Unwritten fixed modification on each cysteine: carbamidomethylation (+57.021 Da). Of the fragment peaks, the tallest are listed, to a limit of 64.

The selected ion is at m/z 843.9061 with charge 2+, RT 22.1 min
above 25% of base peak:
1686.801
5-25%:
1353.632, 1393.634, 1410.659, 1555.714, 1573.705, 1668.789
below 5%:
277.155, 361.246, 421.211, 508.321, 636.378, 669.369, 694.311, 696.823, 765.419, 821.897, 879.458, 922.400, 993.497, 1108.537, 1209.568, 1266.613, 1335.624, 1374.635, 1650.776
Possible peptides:
* IYGSGTDNNEQFTLK: 0.99
Elemental formula: C73H111N19O27
Monoisotopic mass: 1685.7897 Da
Error: +4.7 ppm
Explained intensity: 90%
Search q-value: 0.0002
Precursor neutral mass: 1685.798 Da
Order taken from the database: T13-K15
Peak assignments:
361.246,y3
508.321,y4
636.378,y5
765.419,y6
879.458,y7
993.497,y8
1108.537,y9
1209.568,y10
1266.613,y11
1353.632,y12
1410.659,y13
1573.705,y14
277.155,b2
421.211,b4
694.311,b7
922.400,b9
1335.624,y12-H2O
1393.634,y13-NH3
696.823,y13-H2O 2+
1555.714,y14-H2O
1686.801,precursor

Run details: Derived from Phytophthora nicotianae. Recorded for this sample: material: zoospore flagella membrane fraction; time: zoospore stage; medium: V8 liquid medium, then 2% water agar for 7 days, zoospores released in water; extract: membrane-enriched (Mem-PER), SDS-PAGE gel band in-gel tryptic digest. Cleaved with trypsin. MS/MS acquired on timsTOF Pro.